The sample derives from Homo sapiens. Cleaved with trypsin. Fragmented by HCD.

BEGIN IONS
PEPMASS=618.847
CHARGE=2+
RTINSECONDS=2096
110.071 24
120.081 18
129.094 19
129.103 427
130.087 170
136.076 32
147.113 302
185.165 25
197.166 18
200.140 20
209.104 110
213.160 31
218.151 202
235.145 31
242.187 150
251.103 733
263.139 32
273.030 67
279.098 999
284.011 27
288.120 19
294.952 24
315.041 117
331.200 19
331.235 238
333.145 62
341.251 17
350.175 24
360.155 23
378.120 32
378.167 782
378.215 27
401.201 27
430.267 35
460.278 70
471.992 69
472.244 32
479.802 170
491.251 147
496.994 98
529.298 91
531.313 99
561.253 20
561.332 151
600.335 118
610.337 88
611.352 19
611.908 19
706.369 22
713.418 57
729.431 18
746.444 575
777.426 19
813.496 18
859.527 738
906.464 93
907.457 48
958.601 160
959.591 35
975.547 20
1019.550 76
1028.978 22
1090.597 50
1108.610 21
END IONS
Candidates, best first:
* DYVLKSAELAK (confidence 99%)
Modified residues: none
Formula: C56H93N13O18
Calculated mass: 1235.6762 Da
Explained intensity: 84%
Taxon: Homo sapiens
Marked peaks: 129.103 [y1-H2O], 130.087 [y1-NH3], 136.076 [immonium Y], 147.113 [y1], 185.165 [VL-CO internal], 200.140 [y2-H2O], 213.160 [VL internal], 218.151 [y2], 235.145 [YV-CO internal], 242.187 [LK internal], 251.103 [a2], 263.139 [YV internal], 279.098 [b2], 288.120 [SAE internal], 331.235 [y3], 350.175 [a3], 360.155 [b3-H2O], 378.167 [b3], 401.201 [SAEL internal], 430.267 [y8++], 460.278 [y4], 479.802 [y9++], 491.251 [b4], 531.313 [y5], 561.332 [y10++], 600.335 [y6-H2O], 610.337 [parent-NH3++], 746.444 [y7], 859.527 [y8], 906.464 [b8], 958.601 [y9], 1019.550 [b9]